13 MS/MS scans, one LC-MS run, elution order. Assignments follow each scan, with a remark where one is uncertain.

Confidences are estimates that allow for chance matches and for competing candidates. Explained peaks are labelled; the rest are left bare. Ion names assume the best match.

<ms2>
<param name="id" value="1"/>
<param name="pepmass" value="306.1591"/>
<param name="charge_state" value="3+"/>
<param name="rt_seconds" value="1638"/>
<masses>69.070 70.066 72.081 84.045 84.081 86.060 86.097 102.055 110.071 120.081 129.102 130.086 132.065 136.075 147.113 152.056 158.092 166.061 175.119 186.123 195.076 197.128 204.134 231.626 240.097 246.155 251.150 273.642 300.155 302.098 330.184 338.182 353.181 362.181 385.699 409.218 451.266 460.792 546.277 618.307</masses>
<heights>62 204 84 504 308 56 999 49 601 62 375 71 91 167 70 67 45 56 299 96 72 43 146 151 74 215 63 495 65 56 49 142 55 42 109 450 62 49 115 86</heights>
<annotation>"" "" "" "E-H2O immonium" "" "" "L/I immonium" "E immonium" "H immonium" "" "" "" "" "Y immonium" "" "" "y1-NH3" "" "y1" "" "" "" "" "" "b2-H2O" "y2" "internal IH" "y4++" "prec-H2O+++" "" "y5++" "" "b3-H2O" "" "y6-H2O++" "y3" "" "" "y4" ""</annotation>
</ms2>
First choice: QEIHYAR (confidence 99%)

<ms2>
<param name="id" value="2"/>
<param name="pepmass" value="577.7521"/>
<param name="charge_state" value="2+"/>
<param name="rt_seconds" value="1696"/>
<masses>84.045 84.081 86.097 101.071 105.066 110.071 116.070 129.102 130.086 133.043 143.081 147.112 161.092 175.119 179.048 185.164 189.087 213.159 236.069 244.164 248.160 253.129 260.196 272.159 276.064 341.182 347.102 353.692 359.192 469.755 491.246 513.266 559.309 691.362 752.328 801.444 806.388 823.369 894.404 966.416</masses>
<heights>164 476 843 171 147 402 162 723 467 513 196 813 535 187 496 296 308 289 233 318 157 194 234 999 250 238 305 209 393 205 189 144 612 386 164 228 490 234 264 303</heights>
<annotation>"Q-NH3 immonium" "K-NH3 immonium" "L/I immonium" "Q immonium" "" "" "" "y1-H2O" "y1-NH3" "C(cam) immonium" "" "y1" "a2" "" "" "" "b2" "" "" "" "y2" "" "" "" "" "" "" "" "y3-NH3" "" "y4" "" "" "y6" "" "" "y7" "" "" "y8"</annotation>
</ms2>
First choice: TSC[+57.0215]DLSDQTK (confidence 99%)

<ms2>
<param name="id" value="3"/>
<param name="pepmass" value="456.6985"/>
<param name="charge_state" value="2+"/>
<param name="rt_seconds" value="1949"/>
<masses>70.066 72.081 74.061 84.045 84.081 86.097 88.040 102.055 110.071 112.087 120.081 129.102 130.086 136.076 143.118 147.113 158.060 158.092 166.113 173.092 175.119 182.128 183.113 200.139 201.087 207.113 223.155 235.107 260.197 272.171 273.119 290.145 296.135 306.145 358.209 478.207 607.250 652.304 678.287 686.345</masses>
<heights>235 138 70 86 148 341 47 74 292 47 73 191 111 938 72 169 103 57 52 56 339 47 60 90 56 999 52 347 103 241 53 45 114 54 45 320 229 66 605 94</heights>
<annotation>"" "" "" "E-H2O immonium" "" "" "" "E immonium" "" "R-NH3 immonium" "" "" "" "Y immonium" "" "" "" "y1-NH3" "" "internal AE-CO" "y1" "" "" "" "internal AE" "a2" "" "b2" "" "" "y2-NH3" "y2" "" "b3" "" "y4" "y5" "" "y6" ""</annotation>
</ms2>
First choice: AYAEGMN[+0.9840]R (confidence 99%)

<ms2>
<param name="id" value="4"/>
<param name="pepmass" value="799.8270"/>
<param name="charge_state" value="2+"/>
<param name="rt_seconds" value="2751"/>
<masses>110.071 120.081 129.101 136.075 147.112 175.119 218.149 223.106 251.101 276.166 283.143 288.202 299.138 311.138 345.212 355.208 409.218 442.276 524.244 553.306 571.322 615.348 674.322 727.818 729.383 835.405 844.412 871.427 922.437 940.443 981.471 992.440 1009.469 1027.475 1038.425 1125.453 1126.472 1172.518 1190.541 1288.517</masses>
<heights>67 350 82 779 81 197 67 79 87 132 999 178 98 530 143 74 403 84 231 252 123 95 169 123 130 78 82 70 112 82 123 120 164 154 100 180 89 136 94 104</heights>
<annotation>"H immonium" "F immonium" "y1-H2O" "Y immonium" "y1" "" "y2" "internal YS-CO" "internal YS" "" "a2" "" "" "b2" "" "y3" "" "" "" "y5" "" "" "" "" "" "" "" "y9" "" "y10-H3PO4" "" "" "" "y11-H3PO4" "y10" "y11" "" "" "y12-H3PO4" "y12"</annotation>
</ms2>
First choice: FYYSS[+79.9663]GSSSPTHAK (confidence 65%) or FYYSSGSSS[+79.9663]PTHAK (confidence 20%) or FYYSSGS[+79.9663]SSPTHAK (confidence 5%) or FYYSSGSS[+79.9663]SPTHAK (confidence 5%)
The peaks do not settle the modification site.

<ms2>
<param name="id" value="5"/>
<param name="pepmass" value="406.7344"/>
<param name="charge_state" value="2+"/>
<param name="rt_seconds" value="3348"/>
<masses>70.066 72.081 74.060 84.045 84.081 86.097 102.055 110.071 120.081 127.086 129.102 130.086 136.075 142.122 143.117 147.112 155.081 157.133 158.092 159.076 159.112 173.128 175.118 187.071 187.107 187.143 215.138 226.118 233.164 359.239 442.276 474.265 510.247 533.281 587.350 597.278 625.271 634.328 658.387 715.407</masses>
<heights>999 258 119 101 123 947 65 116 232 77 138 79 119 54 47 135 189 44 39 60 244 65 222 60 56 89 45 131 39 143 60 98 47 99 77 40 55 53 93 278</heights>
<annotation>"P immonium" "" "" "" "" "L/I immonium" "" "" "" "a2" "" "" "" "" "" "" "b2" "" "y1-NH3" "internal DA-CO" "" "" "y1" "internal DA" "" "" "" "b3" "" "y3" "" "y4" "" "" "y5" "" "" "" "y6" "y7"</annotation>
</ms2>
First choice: PGALDAIR (confidence 75%) or PGALDALR (confidence 20%)
These differ only by I and L, which have the same mass.

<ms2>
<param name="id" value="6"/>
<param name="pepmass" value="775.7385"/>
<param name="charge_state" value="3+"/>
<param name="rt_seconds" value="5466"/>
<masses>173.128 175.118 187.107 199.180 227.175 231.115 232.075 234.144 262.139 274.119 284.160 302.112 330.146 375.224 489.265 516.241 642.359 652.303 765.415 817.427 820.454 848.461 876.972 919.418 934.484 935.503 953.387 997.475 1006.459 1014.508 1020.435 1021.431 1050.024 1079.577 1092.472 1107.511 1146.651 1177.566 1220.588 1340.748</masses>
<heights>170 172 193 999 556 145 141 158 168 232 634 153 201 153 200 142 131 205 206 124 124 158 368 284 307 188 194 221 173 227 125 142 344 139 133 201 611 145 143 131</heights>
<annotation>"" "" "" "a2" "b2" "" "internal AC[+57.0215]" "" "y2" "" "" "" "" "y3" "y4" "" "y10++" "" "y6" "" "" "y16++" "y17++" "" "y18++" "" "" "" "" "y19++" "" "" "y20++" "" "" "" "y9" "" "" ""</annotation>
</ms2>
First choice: IIAC[+57.0215]DGGGGALGHPK[+57.0215]VYINLDK (confidence 70%) or none of these (confidence 30%)

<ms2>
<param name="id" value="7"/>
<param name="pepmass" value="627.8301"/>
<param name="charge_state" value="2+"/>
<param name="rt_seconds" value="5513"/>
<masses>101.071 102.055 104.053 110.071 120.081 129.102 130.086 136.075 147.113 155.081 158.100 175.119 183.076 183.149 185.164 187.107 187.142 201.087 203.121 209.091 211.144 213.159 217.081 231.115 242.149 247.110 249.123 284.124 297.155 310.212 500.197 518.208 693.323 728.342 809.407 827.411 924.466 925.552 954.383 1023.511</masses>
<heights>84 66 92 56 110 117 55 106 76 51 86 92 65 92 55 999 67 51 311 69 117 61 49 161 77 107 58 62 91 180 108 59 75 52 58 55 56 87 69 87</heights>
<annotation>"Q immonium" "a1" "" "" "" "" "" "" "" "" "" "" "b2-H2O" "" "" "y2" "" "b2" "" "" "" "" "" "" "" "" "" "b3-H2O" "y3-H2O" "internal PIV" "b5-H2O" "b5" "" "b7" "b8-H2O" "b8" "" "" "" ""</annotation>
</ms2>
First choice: EATDTPIVIQPA (confidence 90%)

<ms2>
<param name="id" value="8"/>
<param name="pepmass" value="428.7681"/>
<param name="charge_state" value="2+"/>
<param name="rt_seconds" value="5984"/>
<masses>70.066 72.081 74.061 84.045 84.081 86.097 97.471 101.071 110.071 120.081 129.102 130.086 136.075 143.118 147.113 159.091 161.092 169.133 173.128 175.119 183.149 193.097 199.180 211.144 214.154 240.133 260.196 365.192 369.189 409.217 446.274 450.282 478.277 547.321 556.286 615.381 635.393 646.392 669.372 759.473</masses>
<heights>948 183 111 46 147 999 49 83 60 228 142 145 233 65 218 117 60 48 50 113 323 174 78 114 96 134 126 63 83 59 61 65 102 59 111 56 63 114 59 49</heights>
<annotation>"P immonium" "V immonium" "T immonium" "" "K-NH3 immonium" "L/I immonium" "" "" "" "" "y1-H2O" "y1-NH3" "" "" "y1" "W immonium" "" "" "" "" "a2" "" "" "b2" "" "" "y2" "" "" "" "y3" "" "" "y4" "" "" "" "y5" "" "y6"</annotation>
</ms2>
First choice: PIVTWLK (confidence 99%)

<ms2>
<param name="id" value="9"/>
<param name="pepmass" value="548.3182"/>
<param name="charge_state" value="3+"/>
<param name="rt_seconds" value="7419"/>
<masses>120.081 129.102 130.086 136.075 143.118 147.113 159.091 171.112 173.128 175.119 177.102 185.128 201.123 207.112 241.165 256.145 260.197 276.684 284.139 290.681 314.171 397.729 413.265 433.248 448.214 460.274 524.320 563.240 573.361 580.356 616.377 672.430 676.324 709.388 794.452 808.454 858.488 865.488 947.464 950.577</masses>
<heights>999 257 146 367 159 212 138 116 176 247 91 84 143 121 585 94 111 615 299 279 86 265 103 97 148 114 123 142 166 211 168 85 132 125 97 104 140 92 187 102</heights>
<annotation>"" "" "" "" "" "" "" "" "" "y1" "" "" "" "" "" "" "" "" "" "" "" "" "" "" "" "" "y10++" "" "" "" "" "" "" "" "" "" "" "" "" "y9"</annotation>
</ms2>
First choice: AGQAIPGPPLGPILGQR selected as M+1 (confidence 55%) or none of these (confidence 45%)

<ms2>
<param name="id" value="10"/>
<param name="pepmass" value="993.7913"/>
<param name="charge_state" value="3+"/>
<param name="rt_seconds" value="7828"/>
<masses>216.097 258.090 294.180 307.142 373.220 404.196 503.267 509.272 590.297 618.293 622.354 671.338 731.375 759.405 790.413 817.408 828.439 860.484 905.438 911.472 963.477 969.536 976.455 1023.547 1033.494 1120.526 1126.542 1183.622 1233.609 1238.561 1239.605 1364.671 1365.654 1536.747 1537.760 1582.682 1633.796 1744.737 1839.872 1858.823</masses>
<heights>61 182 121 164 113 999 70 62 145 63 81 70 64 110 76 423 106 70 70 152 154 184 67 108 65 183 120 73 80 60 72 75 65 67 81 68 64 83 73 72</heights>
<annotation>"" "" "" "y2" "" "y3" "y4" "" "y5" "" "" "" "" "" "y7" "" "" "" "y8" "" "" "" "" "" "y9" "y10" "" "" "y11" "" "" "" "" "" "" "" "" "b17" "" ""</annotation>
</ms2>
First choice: N[+0.9840]GTSFDIHYGSGSLSGYLSQDTVSVPC[+57.0215]K selected as M+2 (confidence 90%)

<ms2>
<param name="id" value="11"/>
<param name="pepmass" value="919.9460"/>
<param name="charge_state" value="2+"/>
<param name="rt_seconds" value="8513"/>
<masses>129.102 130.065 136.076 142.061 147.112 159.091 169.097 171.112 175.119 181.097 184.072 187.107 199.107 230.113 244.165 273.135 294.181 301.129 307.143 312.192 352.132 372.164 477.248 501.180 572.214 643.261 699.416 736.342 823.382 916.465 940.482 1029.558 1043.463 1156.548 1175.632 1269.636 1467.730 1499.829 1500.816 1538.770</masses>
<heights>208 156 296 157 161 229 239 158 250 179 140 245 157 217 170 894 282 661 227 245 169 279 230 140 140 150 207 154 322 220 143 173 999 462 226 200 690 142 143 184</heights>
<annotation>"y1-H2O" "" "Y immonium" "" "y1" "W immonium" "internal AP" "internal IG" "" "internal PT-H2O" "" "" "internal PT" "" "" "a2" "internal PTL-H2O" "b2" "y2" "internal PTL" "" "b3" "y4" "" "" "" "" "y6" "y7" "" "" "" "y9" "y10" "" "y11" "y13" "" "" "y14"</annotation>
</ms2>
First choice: [+57.0215]-GWAPTLIGYSMQGLC[+57.0215]K (confidence 60%) or none of these (confidence 40%)

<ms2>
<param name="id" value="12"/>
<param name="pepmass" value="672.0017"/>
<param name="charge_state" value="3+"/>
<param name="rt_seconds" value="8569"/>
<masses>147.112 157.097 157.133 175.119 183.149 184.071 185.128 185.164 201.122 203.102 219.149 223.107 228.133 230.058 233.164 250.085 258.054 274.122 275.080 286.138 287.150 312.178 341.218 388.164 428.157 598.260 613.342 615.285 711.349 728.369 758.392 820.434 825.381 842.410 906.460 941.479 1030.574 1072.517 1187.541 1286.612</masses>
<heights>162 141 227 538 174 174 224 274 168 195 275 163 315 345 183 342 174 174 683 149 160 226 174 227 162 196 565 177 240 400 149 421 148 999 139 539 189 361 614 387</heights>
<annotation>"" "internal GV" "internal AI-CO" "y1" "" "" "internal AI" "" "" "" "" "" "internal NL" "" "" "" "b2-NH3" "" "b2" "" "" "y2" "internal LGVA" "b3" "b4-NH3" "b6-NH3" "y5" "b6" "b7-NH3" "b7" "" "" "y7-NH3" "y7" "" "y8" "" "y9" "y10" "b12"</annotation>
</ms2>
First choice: C[+57.0215]NLGVAIVDMVNN[+0.9840]STIHR (confidence 90%) or C[+57.0215]NLGVAIVDMVN[+0.9840]NSTIHR (confidence 10%)
The peaks do not settle the modification site.

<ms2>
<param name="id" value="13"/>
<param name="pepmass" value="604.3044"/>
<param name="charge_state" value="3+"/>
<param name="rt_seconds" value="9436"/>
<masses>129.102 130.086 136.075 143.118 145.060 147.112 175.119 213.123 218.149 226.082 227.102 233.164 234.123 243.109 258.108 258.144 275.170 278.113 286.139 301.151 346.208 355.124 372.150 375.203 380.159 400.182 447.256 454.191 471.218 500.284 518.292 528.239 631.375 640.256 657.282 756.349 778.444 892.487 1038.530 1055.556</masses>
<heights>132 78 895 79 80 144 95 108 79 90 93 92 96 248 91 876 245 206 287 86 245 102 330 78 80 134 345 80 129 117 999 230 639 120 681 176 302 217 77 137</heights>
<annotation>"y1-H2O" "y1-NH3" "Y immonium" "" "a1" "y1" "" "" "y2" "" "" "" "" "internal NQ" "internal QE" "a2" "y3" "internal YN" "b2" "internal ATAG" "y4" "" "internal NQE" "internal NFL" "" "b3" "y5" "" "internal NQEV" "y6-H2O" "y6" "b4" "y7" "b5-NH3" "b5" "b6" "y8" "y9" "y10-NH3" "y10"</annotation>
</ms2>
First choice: [+57.0215]-DINQEVYNFLATAGAK (confidence 70%) or none of these (confidence 30%)

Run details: Organism of origin: Mus musculus. Sample conditions: genotype: wild type. The enzyme used for digestion was trypsin. These are HCD spectra acquired on Q Exactive Plus.